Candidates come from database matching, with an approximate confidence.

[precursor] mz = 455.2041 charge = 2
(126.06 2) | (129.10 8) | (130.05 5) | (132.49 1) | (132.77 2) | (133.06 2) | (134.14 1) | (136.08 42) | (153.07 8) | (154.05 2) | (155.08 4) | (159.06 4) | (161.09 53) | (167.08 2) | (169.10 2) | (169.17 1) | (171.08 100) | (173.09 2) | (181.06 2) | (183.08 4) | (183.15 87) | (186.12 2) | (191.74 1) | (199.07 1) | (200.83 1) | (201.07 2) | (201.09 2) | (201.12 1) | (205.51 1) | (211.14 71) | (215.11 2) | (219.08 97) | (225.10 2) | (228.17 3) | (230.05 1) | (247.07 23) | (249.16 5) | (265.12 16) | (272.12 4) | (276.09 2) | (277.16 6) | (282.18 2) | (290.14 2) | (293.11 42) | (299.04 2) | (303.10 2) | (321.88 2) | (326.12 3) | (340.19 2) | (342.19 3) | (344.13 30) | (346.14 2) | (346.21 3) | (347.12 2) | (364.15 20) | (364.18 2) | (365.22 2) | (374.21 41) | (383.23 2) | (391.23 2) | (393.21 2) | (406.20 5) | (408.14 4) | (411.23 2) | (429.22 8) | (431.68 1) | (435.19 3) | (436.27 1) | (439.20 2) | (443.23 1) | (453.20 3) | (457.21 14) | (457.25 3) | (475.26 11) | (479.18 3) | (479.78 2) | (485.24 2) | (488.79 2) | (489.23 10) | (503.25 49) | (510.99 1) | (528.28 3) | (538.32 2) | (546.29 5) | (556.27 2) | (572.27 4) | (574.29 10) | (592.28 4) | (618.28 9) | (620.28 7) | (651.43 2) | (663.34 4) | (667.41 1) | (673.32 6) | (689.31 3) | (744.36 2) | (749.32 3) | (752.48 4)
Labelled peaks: 219.08 is a2, 161.09 is y2, 503.25 is internal-PIYE, 136.08 is Y immonium, 374.21 is internal-PIY, 344.13 is b3, 247.07 is b2, 364.15 is internal-YEA, 457.21 is b4, 574.29 is internal-PIYEA, 429.22 is a4, 620.28 is b5, 406.20 is internal-IYE, 592.28 is a5, 272.12 is y3-H2O, 663.34 is y6, 326.12 is b3-H2O, 749.32 is b6, 453.20 is y4, 342.19 is internal-MPI, 435.19 is y4-H2O, 346.14 is internal-YEA-H2O, 439.20 is b4-H2O, 290.14 is y3
Peptide: DMPIYEAA
Confidence: 0.99
Calculated mass: 908.3950 Da
Share of listed intensity explained: 46%
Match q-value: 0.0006
Order not fixed by the main ion series: D1-M2

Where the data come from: The protein sample was treated with Asp-N for digestion. Instrument = Orbitrap Exploris 480; fragmentation = HCD.